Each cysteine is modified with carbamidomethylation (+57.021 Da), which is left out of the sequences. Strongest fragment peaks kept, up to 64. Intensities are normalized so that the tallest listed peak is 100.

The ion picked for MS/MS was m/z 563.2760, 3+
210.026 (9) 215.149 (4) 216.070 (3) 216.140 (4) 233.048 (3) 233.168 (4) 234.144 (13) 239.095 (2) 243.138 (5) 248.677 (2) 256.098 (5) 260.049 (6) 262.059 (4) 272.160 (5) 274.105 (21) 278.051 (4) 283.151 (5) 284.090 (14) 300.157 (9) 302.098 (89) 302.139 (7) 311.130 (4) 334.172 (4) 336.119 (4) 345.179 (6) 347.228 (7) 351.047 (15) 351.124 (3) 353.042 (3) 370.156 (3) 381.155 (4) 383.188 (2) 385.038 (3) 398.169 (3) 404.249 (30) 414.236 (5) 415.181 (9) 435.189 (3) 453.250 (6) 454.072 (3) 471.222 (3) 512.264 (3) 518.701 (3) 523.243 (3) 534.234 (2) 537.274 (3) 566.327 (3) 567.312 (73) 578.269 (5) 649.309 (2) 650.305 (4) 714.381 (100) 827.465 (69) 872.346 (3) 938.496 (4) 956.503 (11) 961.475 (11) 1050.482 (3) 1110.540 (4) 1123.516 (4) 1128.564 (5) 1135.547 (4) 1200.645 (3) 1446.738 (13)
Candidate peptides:
1. VYDGIYQSLAGQMSR [tentative, 60%]
2. something else [tentative, 40%]
Measured neutral mass: 1686.806 Da
Assignments:
* 435.189 = b4
* 578.269 = y5
* 649.309 = y6
* 1110.540 = b10
* 1123.516 = y10-NH3

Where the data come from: The sample analysed here came from Saccharomyces cerevisiae. Sample details: material: mitochondria. Digestion was done with trypsin. Acquisition instrument: impact II. Note that fragments of known charge are reported as if singly charged.